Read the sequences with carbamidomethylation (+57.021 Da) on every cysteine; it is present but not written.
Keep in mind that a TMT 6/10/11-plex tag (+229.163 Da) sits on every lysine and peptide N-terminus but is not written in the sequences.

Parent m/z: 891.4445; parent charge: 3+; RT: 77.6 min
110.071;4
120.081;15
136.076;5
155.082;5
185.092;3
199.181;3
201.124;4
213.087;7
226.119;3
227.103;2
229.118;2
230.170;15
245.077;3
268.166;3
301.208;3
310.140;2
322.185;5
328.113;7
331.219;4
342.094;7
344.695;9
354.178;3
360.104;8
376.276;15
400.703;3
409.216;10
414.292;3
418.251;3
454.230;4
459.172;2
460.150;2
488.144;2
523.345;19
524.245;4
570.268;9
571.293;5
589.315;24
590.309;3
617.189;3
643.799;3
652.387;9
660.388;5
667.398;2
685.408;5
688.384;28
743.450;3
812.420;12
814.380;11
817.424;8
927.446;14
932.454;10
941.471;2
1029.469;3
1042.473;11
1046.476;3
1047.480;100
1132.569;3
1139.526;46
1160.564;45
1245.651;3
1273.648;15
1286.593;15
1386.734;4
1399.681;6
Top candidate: TSGNVEDDLIIFPDDCEFK
Match probability: 0.99
PTMs: only the fixed ones
Elemental formula: C112[13C]8H184N24[15N]2O40S
Theoretical neutral mass: 2671.3093 Da
Precursor error: +0.9 ppm
Share of listed intensity explained: 82%
Backbone bonds with an ion: 17 of 18
Neutral mass: 2671.312 Da
Residues the ladder does not order: G3-N4
Annotated peaks:
mz,ion
376.276,y1+
523.345,y2+
652.387,y3+
812.420,y4+
927.446,y5+
1042.473,y6+
1139.526,y7+
570.268,y7++
1286.593,y8+
643.799,y8++
1399.681,y9+
331.219,b1+
418.251,b2+
589.315,b4+
688.384,b5+
817.424,b6+
932.454,b7+
1047.480,b8+
1160.564,b9+
1273.648,b10+
1386.734,b11+
1029.469,b8-H2O+
660.388,a5+
1132.569,a9+
1245.651,a10+
185.092,PD-CO internal
201.124,VE-CO internal
213.087,PD internal
229.118,VE internal
245.077,ED internal
328.113,PDD internal
342.094,EDD-H2O internal
360.104,EDD internal
459.172,VEDD internal
488.144,PDDC internal
617.189,PDDCE internal
120.081,Imm-F
230.170,intact tag

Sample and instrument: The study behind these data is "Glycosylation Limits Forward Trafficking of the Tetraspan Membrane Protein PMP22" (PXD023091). The sample analysed here came from Homo sapiens. The study asks how N-glycosylation and ER quality control factors limit plasma membrane trafficking of PMP22 and its Charcot-Marie-Tooth disease variants. Myc-tagged wild type, glycosylation-deficient N41Q and unstable L16P PMP22 were expressed in HEK293 cells and co-immunoprecipitated with anti-myc beads; interacting proteins were quantified by TMT 6-plex against mock (untagged) controls. Conditions of this sample: strain: HEK293; material: cell lysate; treatment: anti-myc co-immunoprecipitation (PMP22 bait); extract: anti-myc immunoprecipitate; method: TMT 6-plex, MudPIT LC-MS/MS. Protease: trypsin. Fragment ions were generated by HCD.